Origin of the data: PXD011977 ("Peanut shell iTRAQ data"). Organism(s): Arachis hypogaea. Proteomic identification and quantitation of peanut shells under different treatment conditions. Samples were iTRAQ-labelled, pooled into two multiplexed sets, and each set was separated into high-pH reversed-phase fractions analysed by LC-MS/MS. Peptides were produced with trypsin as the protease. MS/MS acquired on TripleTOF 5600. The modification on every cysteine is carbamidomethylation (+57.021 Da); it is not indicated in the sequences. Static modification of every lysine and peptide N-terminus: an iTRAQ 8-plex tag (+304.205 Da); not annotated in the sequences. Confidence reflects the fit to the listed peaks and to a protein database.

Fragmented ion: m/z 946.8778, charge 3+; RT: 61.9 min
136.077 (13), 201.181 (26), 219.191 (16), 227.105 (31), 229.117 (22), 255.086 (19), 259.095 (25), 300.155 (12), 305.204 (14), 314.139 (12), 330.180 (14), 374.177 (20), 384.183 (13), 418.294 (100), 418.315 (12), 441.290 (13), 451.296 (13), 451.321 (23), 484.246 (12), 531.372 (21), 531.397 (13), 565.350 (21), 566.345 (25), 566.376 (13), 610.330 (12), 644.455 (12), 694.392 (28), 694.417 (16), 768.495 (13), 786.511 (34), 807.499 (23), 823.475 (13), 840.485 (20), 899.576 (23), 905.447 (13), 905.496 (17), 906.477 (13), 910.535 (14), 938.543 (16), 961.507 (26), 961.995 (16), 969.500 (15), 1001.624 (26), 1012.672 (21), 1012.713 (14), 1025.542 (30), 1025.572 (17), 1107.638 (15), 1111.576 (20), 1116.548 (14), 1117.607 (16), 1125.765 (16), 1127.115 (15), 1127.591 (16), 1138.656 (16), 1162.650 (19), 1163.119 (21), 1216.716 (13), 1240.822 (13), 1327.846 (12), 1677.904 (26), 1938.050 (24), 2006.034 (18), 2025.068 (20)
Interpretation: LPLGTILLDSPEFLSMLENK, probability 99%
Modifications: only the fixed ones
Intensity explained: 37%
Bonds covered: 14 of 19
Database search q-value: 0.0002
Protein match: 4-coumarate--CoA ligase-like (Ahy_A08g041244, A0A445C247)
Protein positions: 164-183
Taxon: Arachis hypogaea
Measured neutral mass: 2837.612 Da
Order not fixed by the main ion series: L3-T5, D9-S10, P11-F13
Peak assignments:
y1 +K	451.321
y2 +N	565.350
y3 +E	694.392
y4 +L	807.499
y5 +M	938.543
y6 +S	1025.572
y7 +L	1138.656
y18^2+	1162.650
b1 +L	418.294
b5	786.511
b6 +I	899.576
b7 +L	1012.672
b8 +L	1125.765
b10 +DS	1327.846
y14-H2O^2+	961.507
y14-NH3^2+	961.995
b5-H2O	768.495
int. SPE	314.139
int. PEF	374.177